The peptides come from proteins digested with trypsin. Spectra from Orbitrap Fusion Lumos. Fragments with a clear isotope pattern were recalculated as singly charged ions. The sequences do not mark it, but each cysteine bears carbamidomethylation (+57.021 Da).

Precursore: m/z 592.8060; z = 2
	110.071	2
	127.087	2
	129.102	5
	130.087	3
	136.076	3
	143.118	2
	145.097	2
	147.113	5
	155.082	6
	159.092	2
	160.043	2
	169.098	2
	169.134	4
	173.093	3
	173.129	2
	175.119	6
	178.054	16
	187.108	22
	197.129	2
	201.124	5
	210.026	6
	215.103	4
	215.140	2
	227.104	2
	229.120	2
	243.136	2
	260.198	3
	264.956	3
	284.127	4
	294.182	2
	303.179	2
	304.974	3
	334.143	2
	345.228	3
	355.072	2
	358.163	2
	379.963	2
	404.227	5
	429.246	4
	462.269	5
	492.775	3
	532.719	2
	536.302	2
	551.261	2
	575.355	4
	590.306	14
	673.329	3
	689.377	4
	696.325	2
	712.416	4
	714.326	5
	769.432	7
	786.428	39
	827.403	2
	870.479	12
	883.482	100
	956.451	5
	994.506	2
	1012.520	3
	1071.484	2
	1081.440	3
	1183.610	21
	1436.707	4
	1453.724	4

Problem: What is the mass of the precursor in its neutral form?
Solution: Result 1183.597 Da; calc: (m/z − 1.00728) × 2.

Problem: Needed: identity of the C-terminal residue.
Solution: Arginine, written R.

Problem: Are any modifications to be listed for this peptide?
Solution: No, none to report.

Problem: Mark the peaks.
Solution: y1 at 175.12, y3 at 303.18, y4 at 404.23, y5 at 590.31, y6 at 689.38, y7 at 786.43, y8 at 883.48, y9 at 1012.52, b2 at 173.09, y9-H2O at 994.51, b2-H2O at 155.08, b3-H2O at 284.13, a2 at 145.10, internal PV-CO at 169.13, internal PV at 197.13, internal EP at 227.10, internal PPV at 294.18, immonium W at 159.09

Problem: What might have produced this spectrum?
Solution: ATEPPVWTGAR (confidence 0.99)

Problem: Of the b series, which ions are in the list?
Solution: b2.